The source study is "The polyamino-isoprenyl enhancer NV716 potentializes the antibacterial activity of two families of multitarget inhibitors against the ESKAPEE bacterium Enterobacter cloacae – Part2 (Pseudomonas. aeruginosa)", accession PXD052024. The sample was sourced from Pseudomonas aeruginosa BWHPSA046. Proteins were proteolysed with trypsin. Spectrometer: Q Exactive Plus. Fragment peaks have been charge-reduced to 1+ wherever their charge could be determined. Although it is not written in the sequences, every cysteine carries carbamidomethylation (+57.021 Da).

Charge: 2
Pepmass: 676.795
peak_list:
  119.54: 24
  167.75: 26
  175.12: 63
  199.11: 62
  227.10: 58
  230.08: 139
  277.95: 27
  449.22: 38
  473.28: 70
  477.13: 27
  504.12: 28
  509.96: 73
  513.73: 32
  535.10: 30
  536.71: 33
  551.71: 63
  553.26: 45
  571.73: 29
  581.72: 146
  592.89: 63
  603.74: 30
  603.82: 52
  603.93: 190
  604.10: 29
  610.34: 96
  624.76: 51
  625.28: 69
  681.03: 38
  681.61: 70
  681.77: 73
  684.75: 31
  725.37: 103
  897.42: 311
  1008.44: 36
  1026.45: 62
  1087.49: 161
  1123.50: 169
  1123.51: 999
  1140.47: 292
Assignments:
1123.51 → y10
897.42 → y8
230.08 → b2
725.37 → y6
610.34 → y5
473.28 → y4
175.12 → y1
199.11 → internal PE-CO
1026.45 → y9
227.10 → internal PE
553.26 → y10-H2O++
1008.44 → y9-H2O
513.73 → y9++
Potential peptides:
1. DNPEGDDHANIR | 0.99
PTMs: none | Theoretical neutral mass: 1351.5753 Da | Organism: Pseudomonas aeruginosa